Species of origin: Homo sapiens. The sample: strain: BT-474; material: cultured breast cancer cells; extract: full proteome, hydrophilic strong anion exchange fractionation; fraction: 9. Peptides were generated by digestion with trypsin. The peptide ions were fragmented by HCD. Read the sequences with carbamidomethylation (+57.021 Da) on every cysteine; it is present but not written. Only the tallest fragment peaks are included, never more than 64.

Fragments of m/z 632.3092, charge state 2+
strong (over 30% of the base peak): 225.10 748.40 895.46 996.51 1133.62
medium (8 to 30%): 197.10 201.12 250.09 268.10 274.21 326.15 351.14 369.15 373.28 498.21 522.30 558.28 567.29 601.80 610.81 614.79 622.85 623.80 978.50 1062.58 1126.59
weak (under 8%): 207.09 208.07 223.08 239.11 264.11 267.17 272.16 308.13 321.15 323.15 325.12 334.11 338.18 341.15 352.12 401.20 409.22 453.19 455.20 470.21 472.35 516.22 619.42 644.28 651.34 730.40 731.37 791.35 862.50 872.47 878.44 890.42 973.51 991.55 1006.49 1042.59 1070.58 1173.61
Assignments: 338.18 is y(2) +YR, 409.22 is y(3) +A, 522.30 is y(4) +L, 651.34 is y(5) +E, 748.40 is y(6) +P, 895.46 is y(7) +F, 996.51 is y(8) +T, 567.29 is y(9)(2+) +H, 268.10 is b(2) +[Carbamyl]-SH, 369.15 is b(3) +T, 516.22 is b(4) +F, 321.15 is y(2)-NH3, 731.37 is y(6)-NH3, 878.44 is y(7)-NH3, 978.50 is y(8)-H2O, 558.28 is y(9)-H2O(2+), 250.09 is b(2)-H2O, 351.14 is b(3)-H2O, 498.21 is b(4)-H2O, 341.15 is a(3), 239.11 is int HT
Putative peptide: [Carbamyl]-SHTFPELAYR (prob. 99%)
Calculated monoisotopic mass: 1262.6044 Da | Mass error: -0.4 ppm | Cleavages seen: 8 of 9 | From protein: Phenylalanine--tRNA ligase beta subunit (FARSB, Q9NSD9) | Location: 296-305 | Organism: Homo sapiens | Measured neutral mass: 1262.604 Da | Stretches of unproven order: Y9-R10